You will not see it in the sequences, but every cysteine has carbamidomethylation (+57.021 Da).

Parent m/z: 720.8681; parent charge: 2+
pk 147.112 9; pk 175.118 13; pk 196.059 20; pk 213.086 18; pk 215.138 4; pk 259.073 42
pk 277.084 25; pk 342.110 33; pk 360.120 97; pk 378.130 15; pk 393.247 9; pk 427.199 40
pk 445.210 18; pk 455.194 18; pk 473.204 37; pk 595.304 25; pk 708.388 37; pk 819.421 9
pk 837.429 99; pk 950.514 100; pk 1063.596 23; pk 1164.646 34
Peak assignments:
147.112 → y1 +K
393.247 → y3 +FV
595.304 → y5 +SD
708.388 → y6 +L
837.429 → y7 +E
950.514 → y8 +I
1063.596 → y9 +L
1164.646 → y10 +T
277.084 → b2 +EM(+15.99)
378.130 → b3 +T
819.421 → y7-H2O
213.086 → b2-CH4SO
259.073 → b2-H2O
360.120 → b3-H2O
473.204 → b4-H2O
215.138 → int(TL)
Match: EM(+15.99)TLIELSDFVK
Est. probability: 0.99
Molecular formula: C64H105N13O22S; Calculated monoisotopic mass: 1439.7218 Da; Precursor error: -0.1 ppm; Intensity explained: 80%; Backbone bonds with an ion: 8 of 11; Precursor neutral mass: 1439.722 Da; Residues the ladder does not order: E1-M2, S8-D9, F10-V11

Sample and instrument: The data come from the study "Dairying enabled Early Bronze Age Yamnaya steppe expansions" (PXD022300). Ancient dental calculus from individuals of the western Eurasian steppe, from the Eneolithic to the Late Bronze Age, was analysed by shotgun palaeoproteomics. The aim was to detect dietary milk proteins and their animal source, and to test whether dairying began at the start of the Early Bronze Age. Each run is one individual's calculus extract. The sample: organism: Homo sapiens; material: dental calculus (ancient). The digestion used trypsin. The mass spectrometer was Q Exactive HF.